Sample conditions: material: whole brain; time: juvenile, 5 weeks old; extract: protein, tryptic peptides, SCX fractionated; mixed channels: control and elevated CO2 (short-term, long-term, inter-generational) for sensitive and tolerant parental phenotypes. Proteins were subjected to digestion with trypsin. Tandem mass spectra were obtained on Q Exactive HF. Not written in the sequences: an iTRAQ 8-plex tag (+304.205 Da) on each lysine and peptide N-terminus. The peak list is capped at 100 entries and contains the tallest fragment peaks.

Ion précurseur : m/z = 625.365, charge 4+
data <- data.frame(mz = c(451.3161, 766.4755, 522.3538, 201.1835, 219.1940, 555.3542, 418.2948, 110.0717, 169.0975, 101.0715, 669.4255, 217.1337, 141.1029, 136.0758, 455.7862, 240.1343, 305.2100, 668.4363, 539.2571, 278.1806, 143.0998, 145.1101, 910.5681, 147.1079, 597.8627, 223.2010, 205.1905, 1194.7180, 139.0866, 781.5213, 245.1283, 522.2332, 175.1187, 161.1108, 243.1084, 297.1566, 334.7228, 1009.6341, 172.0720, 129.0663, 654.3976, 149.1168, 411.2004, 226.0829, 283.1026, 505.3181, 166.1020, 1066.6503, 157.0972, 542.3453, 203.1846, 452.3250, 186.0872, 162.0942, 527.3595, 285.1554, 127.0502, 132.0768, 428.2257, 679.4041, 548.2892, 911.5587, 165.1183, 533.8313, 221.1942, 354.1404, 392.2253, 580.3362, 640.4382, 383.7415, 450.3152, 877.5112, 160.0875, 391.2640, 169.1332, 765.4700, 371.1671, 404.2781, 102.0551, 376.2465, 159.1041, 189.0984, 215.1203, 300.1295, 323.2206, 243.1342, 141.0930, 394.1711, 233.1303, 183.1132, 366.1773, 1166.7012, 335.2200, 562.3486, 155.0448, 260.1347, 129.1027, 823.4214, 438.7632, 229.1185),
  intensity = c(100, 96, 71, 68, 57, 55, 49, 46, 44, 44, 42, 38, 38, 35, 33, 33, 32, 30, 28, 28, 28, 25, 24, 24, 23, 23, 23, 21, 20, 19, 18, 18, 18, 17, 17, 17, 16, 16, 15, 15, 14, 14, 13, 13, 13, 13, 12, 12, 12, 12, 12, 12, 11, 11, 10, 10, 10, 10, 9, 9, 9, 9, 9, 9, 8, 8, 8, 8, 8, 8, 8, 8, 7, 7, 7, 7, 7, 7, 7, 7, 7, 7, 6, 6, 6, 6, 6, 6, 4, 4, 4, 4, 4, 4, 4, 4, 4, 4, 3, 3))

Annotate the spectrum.
451.3161 y1 +K; 522.3538 y2 +A; 669.4255 y3 +F; 335.2200 y3++; 766.4755 y4 +P; 383.7415 y4++; 418.2948 b1 +L; 555.3542 b2 +H; 278.1806 b2++; 668.4363 b3 +I; 334.7228 b3++; 781.5213 b4 +I; 391.2640 b4++; 910.5681 b5 +E; 455.7862 b5++; 1009.6341 b6 +V; 505.3181 b6++; 1066.6503 b7 +G; 533.8313 b7++; 1194.7180 b8 +Q; 597.8627 b8++; 877.5112 y5-NH3; 527.3595 a2; 640.4382 a3; 129.0663 internal-AG; 129.1027 internal-VG-CO; 141.1029 internal-PA-CO; 157.0972 internal-VG; 169.0975 internal-PA; 172.0720 internal-GN; 186.0872 internal-GQ; 217.1337 internal-PF-CO; 229.1185 internal-EV; 240.1343 internal-PAA; 243.1084 internal-NQ; 243.1342 internal-IE; 245.1283 internal-PF; 285.1554 internal-VGQ; 297.1566 internal-QPA; 300.1295 internal-GNQ; 371.1671 internal-AGNQ; 411.2004 internal-PAAGN; 539.2571 internal-PAAGNQ; 101.0715 immonium Q; 102.0551 immonium E; 110.0717 immonium H; 305.2100 whole tag

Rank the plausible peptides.
LHIIEVGQPAAGNQPFAK
Probability correct: 0.99
Close rivals: none